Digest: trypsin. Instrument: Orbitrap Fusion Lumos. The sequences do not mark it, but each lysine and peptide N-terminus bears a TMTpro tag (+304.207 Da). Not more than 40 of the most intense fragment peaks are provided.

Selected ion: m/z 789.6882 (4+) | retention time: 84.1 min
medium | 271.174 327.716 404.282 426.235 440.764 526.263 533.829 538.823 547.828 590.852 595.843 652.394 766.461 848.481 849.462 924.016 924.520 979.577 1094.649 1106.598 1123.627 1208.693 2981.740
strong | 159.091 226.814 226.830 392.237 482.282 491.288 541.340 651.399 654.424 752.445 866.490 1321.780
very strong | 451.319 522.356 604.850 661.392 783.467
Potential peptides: {"VHLEPTINLPLSNNWGSINTEAK": "99%"}
Matched intensity: 91%
Neutral mass: 3154.724 Da
Order not shown by the fragments: P10-L11, S12-N14, G16-S17
Assigned peaks: immonium W 159.09; b2 2+ 271.17; b3 2+ 327.72; b4 2+ 392.24; b1 404.28; internal-PTIN 426.24; b5 2+ 440.76; y1 451.32; b6-H2O 2+ 482.28; b6 2+ 491.29; y2 522.36; internal-PLSNN 526.26; b7-H2O 2+ 538.82; b2 541.34; b7 2+ 547.83; b8-H2O 2+ 595.84; b8 2+ 604.85; y3 651.40; b3 654.42; b9 2+ 661.39; y4 752.45; b11 2+ 766.46; b4 783.47; y5-H2O 848.48; y5-NH3 849.46; y5 866.49; b14 2+ 924.02; b14 2+ iso1 924.52; y6 979.58; b7 1094.65; y8-NH3 1106.60; y8 1123.63; b8 1208.69; b9 1321.78